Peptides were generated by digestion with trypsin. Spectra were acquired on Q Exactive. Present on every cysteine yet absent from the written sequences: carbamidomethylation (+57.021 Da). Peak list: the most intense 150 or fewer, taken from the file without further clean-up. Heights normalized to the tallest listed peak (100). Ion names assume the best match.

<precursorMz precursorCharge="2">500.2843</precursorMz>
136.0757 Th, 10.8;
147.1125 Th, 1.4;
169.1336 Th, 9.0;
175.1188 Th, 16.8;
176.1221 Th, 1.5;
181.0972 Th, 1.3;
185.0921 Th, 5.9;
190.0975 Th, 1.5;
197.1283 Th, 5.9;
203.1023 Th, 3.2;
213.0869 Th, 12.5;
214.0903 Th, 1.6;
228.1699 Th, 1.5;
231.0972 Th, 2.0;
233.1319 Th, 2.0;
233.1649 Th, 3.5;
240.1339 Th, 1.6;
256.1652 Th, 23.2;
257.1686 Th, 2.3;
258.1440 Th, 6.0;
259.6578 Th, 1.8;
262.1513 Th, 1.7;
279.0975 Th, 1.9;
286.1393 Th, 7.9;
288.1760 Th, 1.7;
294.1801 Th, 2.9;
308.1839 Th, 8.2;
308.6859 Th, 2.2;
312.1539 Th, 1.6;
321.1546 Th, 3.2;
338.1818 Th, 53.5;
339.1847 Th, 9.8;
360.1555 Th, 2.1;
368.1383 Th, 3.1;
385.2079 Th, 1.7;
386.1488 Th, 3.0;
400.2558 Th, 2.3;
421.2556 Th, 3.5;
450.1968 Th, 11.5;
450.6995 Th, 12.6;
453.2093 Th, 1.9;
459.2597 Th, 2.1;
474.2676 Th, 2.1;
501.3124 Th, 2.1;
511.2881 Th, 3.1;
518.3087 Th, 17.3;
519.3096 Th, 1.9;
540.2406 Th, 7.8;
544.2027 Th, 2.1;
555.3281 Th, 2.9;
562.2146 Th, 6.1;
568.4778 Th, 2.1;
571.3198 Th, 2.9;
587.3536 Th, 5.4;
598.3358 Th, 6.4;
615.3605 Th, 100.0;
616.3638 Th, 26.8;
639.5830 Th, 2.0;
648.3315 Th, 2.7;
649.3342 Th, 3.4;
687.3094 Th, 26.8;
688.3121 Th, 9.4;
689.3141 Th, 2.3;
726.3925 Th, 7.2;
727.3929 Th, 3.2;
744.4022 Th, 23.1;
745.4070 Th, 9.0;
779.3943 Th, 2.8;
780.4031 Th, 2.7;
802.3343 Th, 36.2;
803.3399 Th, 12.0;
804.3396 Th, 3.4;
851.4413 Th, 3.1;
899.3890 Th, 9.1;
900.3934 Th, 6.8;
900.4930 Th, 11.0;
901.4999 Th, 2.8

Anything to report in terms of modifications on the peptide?
Yes, it is modified: formylation on K2.

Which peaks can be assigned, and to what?
y1 +R 175.1188, y3 +VF 421.2556, y4 +P 518.3087, y4^2+ 259.6578, y5 +P 615.3605, y5^2+ 308.1839, y6 +E 744.4022, y7 +K[Formyl] 900.4930, b2 +VK[Formyl] 256.1652, b3 +E 385.2079, y5-NH3 598.3358, y6-H2O 726.3925, a2 228.1699, internal PV-CO 169.1336, internal PV 197.1283, internal K[Formyl]E-CO 258.1440, internal K[Formyl]E 286.1393, internal PPV 294.1801, y1 M+1 176.1221, b2 M+1 257.1686, y5^2+ M+1 308.6859, y4 M+1 519.3096, y5 M+1 616.3638, y6-H2O M+1 727.3929, y6 M+1 745.4070, y7 M+1 901.4999

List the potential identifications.
VK[Formyl]EPPVFR [90%]

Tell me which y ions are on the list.
y1, y3, y4, y5, y6 and y7.

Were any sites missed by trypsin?
No site was missed.

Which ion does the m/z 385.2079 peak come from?
m/z 385.2079 is due to b3, that is, the first 3 residues (VKE), charge 1+.

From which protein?
Titin (Ttn, A2ASS6), residues 8283 to 8290.